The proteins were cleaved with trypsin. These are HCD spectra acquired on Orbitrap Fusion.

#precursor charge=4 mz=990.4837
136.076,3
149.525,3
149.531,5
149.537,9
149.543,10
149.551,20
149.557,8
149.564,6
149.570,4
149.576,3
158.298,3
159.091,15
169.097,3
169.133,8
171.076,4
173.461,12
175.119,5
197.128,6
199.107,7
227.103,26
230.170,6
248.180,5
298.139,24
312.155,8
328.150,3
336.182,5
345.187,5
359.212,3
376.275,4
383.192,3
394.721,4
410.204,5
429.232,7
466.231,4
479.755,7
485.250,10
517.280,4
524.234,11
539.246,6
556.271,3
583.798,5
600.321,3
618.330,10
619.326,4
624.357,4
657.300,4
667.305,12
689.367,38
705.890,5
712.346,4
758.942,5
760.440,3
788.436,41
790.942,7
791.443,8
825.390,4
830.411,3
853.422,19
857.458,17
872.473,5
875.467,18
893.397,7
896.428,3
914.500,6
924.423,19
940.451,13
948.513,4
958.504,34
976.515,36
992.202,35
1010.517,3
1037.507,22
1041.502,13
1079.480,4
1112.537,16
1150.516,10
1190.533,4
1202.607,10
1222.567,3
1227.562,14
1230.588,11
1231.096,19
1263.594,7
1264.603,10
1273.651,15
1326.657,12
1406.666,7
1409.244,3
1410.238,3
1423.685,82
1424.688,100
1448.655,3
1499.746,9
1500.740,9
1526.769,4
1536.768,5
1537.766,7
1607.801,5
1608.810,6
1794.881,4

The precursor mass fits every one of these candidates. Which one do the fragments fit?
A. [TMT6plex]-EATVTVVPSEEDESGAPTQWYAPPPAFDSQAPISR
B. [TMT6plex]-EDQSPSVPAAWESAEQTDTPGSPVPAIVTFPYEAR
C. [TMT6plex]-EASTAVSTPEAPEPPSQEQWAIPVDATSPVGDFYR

C

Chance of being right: 0.99
Fragment matches: 175.119 (y1), 485.250 (y3), 657.300 (y5), 853.422 (y7), 940.451 (y8), 1041.502 (y9), 1112.537 (y10), 1227.562 (y11), 1423.685 (y13), 712.346 (y13^2), 1536.768 (y14), 1607.801 (y15), 1230.588 (y22^2), 359.212 (b1), 517.280 (b3), 618.330 (b4), 689.367 (b5), 788.436 (b6), 875.467 (b7), 976.515 (b8), 1202.607 (b10), 1273.651 (b11), 1499.746 (b13), 1406.666 (y13-17), 600.321 (b4-18), 857.458 (b7-18), 958.504 (b8-18), 760.440 (a6), 169.097 (AP internal), 169.133 (PV-28 internal), 197.128 (PV internal), 199.107 (TP internal), 227.103 (PE internal), 298.139 (PEA internal), 312.155 (PVD internal), 328.150 (TPE internal), 383.192 (PVDA internal), 410.204 (PPSQ internal), 524.234 (PEAPE internal), 539.246 (PPSQE internal), 667.305 (PPSQEQ internal), 136.076 (imm Y), 159.091 (imm W), 230.170 (cleaved tag), 1231.096 (y22^2 isotope), 1424.688 (y13 isotope), 1500.740 (b13 isotope), 1537.766 (y14 isotope), 1608.810 (y15 isotope)